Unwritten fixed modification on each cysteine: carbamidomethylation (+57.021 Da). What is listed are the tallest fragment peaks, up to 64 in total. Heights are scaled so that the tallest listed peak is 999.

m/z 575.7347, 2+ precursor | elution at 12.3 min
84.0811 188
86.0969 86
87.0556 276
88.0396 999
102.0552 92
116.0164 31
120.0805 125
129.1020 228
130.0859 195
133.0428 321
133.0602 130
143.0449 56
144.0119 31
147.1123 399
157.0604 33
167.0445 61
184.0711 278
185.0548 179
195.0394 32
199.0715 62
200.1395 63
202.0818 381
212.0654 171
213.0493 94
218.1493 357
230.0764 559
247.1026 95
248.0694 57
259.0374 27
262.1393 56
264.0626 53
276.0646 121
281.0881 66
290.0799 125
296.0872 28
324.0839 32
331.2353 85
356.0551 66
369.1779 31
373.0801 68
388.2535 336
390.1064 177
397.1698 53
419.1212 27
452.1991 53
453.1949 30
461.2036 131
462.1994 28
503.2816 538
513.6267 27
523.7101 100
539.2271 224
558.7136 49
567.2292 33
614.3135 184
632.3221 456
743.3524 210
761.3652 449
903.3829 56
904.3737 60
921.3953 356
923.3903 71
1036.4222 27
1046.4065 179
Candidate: NDCEEN[Deamidated]GLAK
Probability: 0.99
Mods: deamidation on N6; Elemental formula: C44H71N13O21S; Precursor mass error: -5.2 ppm; Matched intensity: 78%; Backbone bonds with an ion: 9 of 9; Taxon: Homo sapiens; Observed mass: 1149.455 Da; Order not fixed by the main ion series: none
Marked peaks:
- y1 +K, 147.1123
- y2 +A, 218.1493
- y3 +L, 331.2353
- y4 +G, 388.2535
- y5 +N[Deamidated], 503.2816
- y6 +E, 632.3221
- y7 +E, 761.3652
- y8 +C, 921.3953
- y8 2+, 461.2036
- y9 +D, 1036.4222
- b2 +ND, 230.0764
- b3 +C, 390.1064
- y1-H2O, 129.1020
- y1-NH3, 130.0859
- y2-H2O, 200.1395
- y6-H2O, 614.3135
- y7-H2O, 743.3524
- y8-H2O, 903.3829
- y8-NH3, 904.3737
- y8-H2O 2+, 452.1991
- b2-H2O, 212.0654
- b2-NH3, 213.0493
- b3-NH3, 373.0801
- a1, 87.0556
- a2, 202.0818
- int. DC-CO, 248.0694
- int. DC, 276.0646
- int. CE, 290.0799
- int. CEE, 419.1212
- immonium K-NH3, 84.0811
- immonium L/I, 86.0969
- immonium D, 88.0396
- immonium E, 102.0552
- immonium C(cam), 133.0428

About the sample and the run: The sample originates from Homo sapiens. Sample conditions: strain: K562; treatment: none (nuclear proteome); extract: nuclear extract, FASP digest; method: label-free, SAX fractionation; fraction: SAX pH 4. Proteins were digested with trypsin. Acquired with HCD fragmentation.